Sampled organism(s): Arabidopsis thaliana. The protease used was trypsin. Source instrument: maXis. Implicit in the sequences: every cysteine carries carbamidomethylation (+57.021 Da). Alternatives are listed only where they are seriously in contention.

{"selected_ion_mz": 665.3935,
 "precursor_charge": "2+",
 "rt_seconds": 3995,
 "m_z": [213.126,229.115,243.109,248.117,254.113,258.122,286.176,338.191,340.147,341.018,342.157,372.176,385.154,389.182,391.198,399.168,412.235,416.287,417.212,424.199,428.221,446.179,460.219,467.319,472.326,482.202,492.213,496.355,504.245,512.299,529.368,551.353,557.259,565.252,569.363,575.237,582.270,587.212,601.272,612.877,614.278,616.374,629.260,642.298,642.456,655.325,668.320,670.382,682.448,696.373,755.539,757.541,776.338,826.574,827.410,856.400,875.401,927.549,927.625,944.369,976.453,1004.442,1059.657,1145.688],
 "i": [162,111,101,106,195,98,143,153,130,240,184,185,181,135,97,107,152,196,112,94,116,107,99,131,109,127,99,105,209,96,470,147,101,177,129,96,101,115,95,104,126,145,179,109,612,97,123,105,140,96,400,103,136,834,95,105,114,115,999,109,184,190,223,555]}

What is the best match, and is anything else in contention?
SPSMTAILLGLVK, almost certain

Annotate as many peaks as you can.
| m/z | ion |
|---|---|
| 416.287 | y4 |
| 529.368 | y5 +L |
| 642.456 | y6 +L |
| 755.539 | y7 +I |
| 826.574 | y8 +A |
| 927.625 | y9 +T |
| 1145.688 | y11 +SM |
| 612.877 | y12-H2O²⁺ |
| 254.113 | b3-H2O |
| 385.154 | b4-H2O |
| 286.176 | internal-TAI |

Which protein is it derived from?
Aberrant root formation protein 4 (ALF4, Q84VX3), residues 472 to 484; the same sequence is also encoded elsewhere (other genes: 3).

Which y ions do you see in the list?
y4, y5, y6, y7, y8, y9 and y11.